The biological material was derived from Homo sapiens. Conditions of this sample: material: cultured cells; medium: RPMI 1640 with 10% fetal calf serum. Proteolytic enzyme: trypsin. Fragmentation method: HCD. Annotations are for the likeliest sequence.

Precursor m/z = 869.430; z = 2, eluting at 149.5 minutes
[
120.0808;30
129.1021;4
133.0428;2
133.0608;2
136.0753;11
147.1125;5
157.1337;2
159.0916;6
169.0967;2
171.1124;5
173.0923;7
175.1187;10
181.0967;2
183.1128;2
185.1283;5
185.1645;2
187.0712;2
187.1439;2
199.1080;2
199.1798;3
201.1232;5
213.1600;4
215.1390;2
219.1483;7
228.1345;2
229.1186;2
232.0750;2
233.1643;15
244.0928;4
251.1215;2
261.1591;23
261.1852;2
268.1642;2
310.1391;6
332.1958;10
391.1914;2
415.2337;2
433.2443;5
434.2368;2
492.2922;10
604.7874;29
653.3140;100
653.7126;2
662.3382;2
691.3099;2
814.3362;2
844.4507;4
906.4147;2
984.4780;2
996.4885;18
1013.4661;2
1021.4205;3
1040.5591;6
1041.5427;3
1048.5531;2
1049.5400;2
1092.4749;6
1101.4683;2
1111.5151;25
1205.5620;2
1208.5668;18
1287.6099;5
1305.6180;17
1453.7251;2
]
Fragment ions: 120.08 immonium F, 157.13 int. LA-CO, 171.11 int. AV, 173.09 int. AT, 175.12 y1+, 181.10 int. TP-H2O, 185.13 int. LA, 187.07 int. AD, 199.11 int. TP, 233.16 a2+, 261.16 b2+, 310.14 int. PPN[Deamidated], 332.20 b3+, 415.23 b4-H2O+, 433.24 b4+, 492.29 y4+, 604.79 y11++, 653.31 y12++, 996.49 y9+, 1111.52 y10+, 1208.57 y11+, 1287.61 y12-H2O+, 1305.62 y12+
Peptide: FLATPPN[Deamidated]GNFADAVFR, 0.99
PTMs: deamidation on N7 | Backbone bonds with an ion: 8 of 15 | From protein: DnaJ homolog subfamily C member 13 (DNAJC13, O75165) | Protein positions: 361-376 | Species: Homo sapiens | Residues whose order the peaks leave open: F1-L2, G8-D12, A13-F15